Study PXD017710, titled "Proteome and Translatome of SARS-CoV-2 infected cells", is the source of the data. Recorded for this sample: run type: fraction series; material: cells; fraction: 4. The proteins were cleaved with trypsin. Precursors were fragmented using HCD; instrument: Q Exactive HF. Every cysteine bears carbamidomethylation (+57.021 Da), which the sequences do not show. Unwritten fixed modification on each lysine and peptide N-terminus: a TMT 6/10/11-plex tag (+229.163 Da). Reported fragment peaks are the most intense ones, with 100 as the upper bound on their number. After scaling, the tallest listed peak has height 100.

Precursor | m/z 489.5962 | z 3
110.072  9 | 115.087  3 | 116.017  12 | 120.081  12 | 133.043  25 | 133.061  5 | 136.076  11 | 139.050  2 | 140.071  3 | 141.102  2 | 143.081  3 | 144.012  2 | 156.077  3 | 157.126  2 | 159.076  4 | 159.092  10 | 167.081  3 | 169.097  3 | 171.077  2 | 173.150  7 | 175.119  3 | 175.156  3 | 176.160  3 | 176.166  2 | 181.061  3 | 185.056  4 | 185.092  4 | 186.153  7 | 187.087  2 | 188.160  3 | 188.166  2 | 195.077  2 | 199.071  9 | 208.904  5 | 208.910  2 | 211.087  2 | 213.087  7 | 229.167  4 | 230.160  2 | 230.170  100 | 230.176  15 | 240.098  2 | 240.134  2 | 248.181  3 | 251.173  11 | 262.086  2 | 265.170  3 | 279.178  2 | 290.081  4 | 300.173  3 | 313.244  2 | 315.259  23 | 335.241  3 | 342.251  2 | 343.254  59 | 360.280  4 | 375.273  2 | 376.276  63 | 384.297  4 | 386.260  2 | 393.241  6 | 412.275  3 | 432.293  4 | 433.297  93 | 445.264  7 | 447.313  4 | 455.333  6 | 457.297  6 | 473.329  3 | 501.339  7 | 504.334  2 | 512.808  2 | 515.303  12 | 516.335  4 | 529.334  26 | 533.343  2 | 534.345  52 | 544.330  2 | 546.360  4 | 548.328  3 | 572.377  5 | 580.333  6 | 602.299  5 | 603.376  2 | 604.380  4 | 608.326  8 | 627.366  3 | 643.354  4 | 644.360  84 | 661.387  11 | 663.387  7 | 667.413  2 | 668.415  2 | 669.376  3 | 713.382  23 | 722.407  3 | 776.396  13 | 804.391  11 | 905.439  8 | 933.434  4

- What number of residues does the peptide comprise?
  8 residues long.

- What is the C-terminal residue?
  Lysine [K].

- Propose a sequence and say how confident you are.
  LWDCETGK
Posterior probability: 0.99

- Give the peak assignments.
  133.04 [imm C(cam)]; 159.08 [internal TG]; 159.09 [imm W]; 230.17 [intact tag]; 262.09 [internal CE-28]; 290.08 [internal CE]; 315.26 [a1]; 343.25 [b1]; 376.28 [y1]; 433.30 [y2]; 501.34 [a2]; 516.34 [y3-18]; 529.33 [b2]; 534.35 [y3]; 644.36 [b3]; 663.39 [y4]; 776.40 [a4]; 804.39 [b4]; 905.44 [a5]; 933.43 [b5]